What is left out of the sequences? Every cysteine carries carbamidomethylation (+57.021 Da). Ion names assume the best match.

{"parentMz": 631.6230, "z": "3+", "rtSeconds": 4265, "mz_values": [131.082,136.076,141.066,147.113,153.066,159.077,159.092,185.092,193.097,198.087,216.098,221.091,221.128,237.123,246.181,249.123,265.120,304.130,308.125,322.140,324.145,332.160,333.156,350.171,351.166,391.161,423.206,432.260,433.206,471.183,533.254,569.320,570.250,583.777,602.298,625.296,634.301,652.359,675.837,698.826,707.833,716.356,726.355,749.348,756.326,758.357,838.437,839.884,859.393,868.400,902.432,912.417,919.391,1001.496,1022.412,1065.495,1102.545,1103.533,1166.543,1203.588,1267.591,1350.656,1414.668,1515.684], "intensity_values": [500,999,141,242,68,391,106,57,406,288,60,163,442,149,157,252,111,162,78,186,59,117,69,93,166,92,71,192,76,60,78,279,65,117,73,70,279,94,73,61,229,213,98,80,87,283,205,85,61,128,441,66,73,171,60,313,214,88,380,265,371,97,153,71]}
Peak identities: y1 +K (147.113); y2 +V (246.181); y3 +W (432.260); y4 +H (569.320); y5 +M[Oxidation] (716.356); y6 +W (902.432); y7 +Y (1065.495); y7^2+ (533.254); b2 +AS (159.077); b3 +G (216.098); y5-CH4SO (652.359); y5-NH3^2+ (350.171); y6-CH4SO (838.437); y7-CH4SO (1001.496); b2-H2O (141.066); b3-H2O (198.087); a2 (131.082); internal GY-CO (193.097); internal GY (221.091); internal FT-CO (221.128); internal FT (249.123); internal SGY (308.125); internal HW (324.145); internal WM[Oxidation]H (471.183); internal M[Oxidation]HWV (570.250); Y immonium (136.076); W immonium (159.092)
Candidate sequences:
#1 ASGYSFTNYWM[Oxidation]HWVK, 85%
#2 ASGYSFNTYWM[Oxidation]HWVK, 5%
The peaks leave doubt about the order of one residue pair.
Modifications: oxidation on M11; Share of listed intensity explained: 57%; Observed mass: 1891.847 Da; Order not fixed by the main ion series: A1-S2, Y4-N8

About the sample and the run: In terms of species, the sample is from Mus musculus. The proteins were cleaved with trypsin. Mass spectrometer: Q Exactive HF. Fragmentation method: HCD.